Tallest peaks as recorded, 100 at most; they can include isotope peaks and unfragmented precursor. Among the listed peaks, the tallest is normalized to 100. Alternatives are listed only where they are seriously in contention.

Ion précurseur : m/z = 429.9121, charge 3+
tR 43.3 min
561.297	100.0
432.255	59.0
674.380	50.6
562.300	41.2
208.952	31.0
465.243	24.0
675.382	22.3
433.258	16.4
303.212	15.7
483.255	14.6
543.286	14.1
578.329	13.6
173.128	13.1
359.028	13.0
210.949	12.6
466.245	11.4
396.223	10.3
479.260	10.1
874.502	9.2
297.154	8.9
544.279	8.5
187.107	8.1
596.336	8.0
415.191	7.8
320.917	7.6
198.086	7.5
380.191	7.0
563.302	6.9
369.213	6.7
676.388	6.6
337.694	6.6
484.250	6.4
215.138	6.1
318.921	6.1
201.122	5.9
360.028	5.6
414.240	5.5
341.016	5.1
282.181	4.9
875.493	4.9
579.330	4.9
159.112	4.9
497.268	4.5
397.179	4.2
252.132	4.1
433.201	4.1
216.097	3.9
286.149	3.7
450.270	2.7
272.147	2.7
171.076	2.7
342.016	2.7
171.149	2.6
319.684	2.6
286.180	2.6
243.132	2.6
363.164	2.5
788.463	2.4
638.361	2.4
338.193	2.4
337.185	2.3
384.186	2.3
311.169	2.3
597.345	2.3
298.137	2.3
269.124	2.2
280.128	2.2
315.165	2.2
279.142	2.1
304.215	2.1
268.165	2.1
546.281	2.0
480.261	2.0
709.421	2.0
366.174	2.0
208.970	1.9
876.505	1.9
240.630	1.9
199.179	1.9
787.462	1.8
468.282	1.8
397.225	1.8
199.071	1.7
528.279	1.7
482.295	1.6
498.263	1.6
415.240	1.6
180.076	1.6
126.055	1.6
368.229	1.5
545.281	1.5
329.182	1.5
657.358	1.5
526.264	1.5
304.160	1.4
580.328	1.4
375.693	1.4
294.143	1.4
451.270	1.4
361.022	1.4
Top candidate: QSVVSLLEERK
Probability correct: 99%
Other contenders: none
Modifications: none
Molecular formula: C55H98N16O19
Intensity explained: 64%
From protein: Fibronectin type 3 and ankyrin repeat domains protein 1 (FANK1, Q8TC84)
Residues: 324-334
Order not fixed by the main ion series: Q1-S2, R10-K11
Peaks accounted for: y2+ 303.212, y3+ 432.255, y4+ 561.297, y5+ 674.380, y5++ 337.694, y6+ 787.462, y7+ 874.502, b2+ 216.097, b3+ 315.165, y4-H2O+ 543.286, y4-H2O++ 272.147, y5-NH3+ 657.358, y5-NH3++ 329.182, b2-H2O+ 198.086, b2-NH3+ 199.071, b3-H2O+ 297.154, b3-NH3+ 298.137, b4-H2O+ 396.223, b5-H2O+ 483.255, b6-H2O+ 596.336, b7-H2O+ 709.421, int. SV-CO 159.112, int. SL-CO 173.128, int. SV 187.107, int. SL 201.122, int. LE-CO 215.138, int. LE 243.132, int. ER 286.149, int. EER-H2O 397.179, int. EER 415.191, int. LEER 528.279, y2+ isotope 304.215, y5++ isotope 338.193, b4-H2O+ isotope 397.225, y3+ isotope 433.258, y4+ isotope 562.300, y4+ 2nd isotope 563.302, b6-H2O+ isotope 597.345, y5+ isotope 675.382, y5+ 2nd isotope 676.388

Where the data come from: The analysed material came from Homo sapiens. Digestion: trypsin. The data were collected using HCD fragmentation.